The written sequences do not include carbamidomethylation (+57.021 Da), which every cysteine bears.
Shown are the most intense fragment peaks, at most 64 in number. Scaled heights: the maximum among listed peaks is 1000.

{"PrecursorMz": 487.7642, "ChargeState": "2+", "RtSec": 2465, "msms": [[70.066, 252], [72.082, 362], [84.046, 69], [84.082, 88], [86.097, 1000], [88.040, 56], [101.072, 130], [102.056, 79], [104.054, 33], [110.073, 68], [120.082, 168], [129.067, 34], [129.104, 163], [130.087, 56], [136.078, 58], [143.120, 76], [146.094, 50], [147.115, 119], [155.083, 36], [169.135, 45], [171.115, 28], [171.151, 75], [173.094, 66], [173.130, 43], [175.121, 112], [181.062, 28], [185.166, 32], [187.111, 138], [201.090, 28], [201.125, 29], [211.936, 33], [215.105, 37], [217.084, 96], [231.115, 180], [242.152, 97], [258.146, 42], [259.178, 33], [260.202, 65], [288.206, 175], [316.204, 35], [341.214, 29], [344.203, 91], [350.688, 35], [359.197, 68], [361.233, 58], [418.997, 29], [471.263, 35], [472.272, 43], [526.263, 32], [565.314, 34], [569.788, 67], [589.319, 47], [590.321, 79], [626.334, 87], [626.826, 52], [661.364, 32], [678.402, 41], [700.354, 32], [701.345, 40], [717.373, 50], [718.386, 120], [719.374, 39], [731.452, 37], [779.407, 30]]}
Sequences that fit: {"SGIQWDLR": 0.50, "another sequence or form": 0.50}
Measured neutral mass: 973.514 Da
What each peak is:
* 84.046 = imm. Q-NH3
* 86.097 = imm. L/I
* 88.040 = imm. D
* 101.072 = imm. Q
* 175.121 = y1
* 258.146 = b3
* 288.206 = y2
* 359.197 = y5++
* 589.319 = y4
* 700.354 = y5-NH3
* 717.373 = y5

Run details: The sample originates from Homo sapiens. The sample: strain: HK-2; material: cells. The digesting enzyme was trypsin. Measured on Q Exactive (HCD).